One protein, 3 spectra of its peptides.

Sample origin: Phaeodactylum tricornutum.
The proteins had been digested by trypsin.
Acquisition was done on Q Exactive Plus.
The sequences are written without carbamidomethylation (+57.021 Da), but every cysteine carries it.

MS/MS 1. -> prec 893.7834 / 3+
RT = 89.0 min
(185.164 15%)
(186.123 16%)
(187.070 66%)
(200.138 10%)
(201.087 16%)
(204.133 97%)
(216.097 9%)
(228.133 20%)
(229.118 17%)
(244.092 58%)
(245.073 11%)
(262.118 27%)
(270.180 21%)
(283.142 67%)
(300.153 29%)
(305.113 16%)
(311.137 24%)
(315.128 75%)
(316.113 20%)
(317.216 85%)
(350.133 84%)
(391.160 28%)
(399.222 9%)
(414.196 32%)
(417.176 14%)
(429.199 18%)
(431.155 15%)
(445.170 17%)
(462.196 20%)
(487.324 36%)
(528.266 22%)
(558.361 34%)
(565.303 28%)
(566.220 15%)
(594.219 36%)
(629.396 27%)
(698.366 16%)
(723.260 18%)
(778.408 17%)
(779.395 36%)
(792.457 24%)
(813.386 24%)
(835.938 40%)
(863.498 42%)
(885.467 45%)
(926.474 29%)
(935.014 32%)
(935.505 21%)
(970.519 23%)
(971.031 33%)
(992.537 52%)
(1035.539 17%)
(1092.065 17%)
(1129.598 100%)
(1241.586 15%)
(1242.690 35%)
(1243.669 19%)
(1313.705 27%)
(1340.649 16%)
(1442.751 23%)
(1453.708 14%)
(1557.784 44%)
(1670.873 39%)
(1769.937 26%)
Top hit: GEYFNEAVVLDEAIHEAYAAGLLGK
P(correct): 0.99
Assignments: 204.133 is y2, 317.216 is y3, 487.324 is y5, 558.361 is y6, 629.396 is y7, 792.457 is y8, 863.498 is y9, 992.537 is y10, 1129.598 is y11, 565.303 is y11++, 1242.690 is y12, 1313.705 is y13, 1442.751 is y14, 1557.784 is y15, 779.395 is y15++, 1670.873 is y16, 835.938 is y16++, 1769.937 is y17, 885.467 is y17++, 935.014 is y18++, 970.519 is y19++, 1092.065 is y21++, 187.070 is b2, 350.133 is b3, 186.123 is y2-H2O, 594.219 is b5-NH3, 723.260 is b6-NH3, 201.087 is int. EA, 216.097 is int. NE-CO, 229.118 is int. LD, 244.092 is int. NE, 262.118 is int. FN, 270.180 is int. AVV, 283.142 is int. YF-CO, 300.153 is int. EAV, 311.137 is int. YF, 315.128 is int. NEA, 316.113 is int. DEA, 391.160 is int. FNE, 399.222 is int. EAVV, 414.196 is int. NEAV, 429.199 is int. LDEA, 462.196 is int. FNEA

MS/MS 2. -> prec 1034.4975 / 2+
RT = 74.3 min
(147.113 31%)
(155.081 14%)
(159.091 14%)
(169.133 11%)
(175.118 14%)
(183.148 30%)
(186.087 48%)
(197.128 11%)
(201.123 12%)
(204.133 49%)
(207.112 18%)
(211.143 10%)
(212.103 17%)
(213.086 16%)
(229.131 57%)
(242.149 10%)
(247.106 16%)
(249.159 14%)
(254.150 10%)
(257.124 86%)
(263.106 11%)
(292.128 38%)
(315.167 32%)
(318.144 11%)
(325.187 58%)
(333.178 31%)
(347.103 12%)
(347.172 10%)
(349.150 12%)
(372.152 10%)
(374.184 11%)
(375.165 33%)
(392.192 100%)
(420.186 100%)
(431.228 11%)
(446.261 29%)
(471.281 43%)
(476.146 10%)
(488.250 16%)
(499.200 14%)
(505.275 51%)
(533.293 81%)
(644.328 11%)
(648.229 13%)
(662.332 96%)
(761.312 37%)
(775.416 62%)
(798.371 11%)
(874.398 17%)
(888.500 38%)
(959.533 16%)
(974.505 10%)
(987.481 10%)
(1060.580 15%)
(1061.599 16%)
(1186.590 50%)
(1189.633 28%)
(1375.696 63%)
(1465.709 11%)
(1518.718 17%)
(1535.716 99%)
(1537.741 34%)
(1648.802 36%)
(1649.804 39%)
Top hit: GAGAYICGEETALIESLEGK
P(correct): 0.99
Assignments: 147.113 is y1, 204.133 is y2, 333.178 is y3, 446.261 is y4, 533.293 is y5, 662.332 is y6, 775.416 is y7, 888.500 is y8, 959.533 is y9, 1060.580 is y10, 1189.633 is y11, 1375.696 is y13, 1648.802 is y15, 186.087 is b3, 257.124 is b4, 420.186 is b5, 1535.716 is b15, 315.167 is y3-H2O, 644.328 is y6-H2O, 1518.718 is y14-NH3, 229.131 is a4, 392.192 is a5, 201.123 is int. SL, 292.128 is int. GAY, 347.103 is int. CGE, 476.146 is int. CGEE, 1649.804 is y15 iso1

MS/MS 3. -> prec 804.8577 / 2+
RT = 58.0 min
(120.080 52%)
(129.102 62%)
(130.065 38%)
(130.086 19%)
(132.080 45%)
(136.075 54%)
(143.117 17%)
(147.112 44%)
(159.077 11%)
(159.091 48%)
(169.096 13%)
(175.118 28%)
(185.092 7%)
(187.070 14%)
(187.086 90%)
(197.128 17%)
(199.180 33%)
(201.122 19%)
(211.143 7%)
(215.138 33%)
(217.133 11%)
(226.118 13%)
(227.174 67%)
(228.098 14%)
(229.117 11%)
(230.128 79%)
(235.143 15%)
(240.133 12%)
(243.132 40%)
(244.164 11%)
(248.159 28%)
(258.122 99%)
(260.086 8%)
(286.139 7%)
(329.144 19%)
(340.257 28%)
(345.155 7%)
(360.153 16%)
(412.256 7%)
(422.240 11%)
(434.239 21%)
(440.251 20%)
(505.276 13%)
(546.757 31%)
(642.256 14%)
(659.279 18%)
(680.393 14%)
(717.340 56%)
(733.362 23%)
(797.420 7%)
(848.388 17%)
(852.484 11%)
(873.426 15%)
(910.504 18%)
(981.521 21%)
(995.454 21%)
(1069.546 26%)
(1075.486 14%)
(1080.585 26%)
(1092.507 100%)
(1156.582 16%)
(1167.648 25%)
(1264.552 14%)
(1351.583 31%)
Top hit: AWSGDPFDNNAWTK
P(correct): 0.99
Assignments: 147.112 is y1, 248.159 is y2, 434.239 is y3, 505.276 is y4, 733.362 is y6, 848.388 is y7, 995.454 is y8, 1092.507 is y9, 546.757 is y9++, 1264.552 is y11, 1351.583 is y12, 258.122 is b2, 345.155 is b3, 129.102 is y1-H2O, 130.086 is y1-NH3, 1075.486 is y9-NH3, 230.128 is a2, 260.086 is int. SGD, 360.153 is int. DPF, 659.279 is int. PFDNNA, 120.080 is immonium F, 159.091 is immonium W

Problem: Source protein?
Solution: NADH dehydrogenase [ubiquinone] flavoprotein 1, mitochondrial (PHATR_43944, B5Y4V1).

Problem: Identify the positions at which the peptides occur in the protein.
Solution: GEYFNEAVVLDEAIHEAYAAGLLGK (164-188), GAGAYICGEETALIESLEGK (204-223), AWSGDPFDNNAWTK (469-482).

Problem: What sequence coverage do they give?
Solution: Coverage: 59 of 493 residues, 12%.